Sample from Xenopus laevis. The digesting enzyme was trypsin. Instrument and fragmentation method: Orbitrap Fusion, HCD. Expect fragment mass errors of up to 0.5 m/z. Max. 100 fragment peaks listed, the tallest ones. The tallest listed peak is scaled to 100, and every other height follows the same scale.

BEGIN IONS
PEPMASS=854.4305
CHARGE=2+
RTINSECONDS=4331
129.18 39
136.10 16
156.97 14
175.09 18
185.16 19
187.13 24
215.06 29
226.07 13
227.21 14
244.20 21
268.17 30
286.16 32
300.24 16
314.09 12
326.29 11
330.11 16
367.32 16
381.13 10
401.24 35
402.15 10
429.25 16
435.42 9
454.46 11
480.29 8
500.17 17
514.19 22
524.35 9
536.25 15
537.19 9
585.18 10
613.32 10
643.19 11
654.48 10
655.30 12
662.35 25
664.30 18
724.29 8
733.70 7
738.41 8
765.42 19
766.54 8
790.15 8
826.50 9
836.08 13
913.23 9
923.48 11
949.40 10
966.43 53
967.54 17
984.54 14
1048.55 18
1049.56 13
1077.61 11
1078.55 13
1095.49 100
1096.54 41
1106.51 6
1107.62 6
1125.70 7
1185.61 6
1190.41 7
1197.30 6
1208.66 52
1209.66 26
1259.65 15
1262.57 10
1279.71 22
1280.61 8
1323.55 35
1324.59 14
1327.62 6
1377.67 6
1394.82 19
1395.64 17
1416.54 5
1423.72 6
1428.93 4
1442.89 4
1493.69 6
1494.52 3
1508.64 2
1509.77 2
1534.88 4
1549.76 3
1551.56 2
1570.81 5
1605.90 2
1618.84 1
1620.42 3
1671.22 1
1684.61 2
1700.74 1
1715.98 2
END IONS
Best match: VDVDALENSTGATFIR, probability 0.99
Modified residues: none
Formula: C73H118N20O27
Calculated mass: 1706.8475 Da
Bond coverage: 10 of 15
From protein: Signal recognition particle subunit SRP72 (srp72.S, Q6GNA6)
Protein positions: 517-532
Organism: Xenopus laevis
Measured neutral mass: 1706.846 Da
Explained peaks:
y1	175.09
y4	536.25
y6	664.30
y7	765.42
y9	966.43
y10	1095.49
y11	1208.66
y12	1279.71
y14	1493.69
b2	215.06
b3	314.09
b4	429.25
b5	500.17
b6	613.32
y9-NH3	949.40
y10-NH3	1078.55
y12-NH3	1262.57
y13-NH3	1377.67
y14-H2O^2	738.41
b7-H2O	724.29
a2	187.13
a3	286.16
a4	401.24
y7 13C	766.54
y9 13C	967.54
y10 13C	1096.54
y11 13C	1209.66
y12 13C	1280.61
y14 13C	1494.52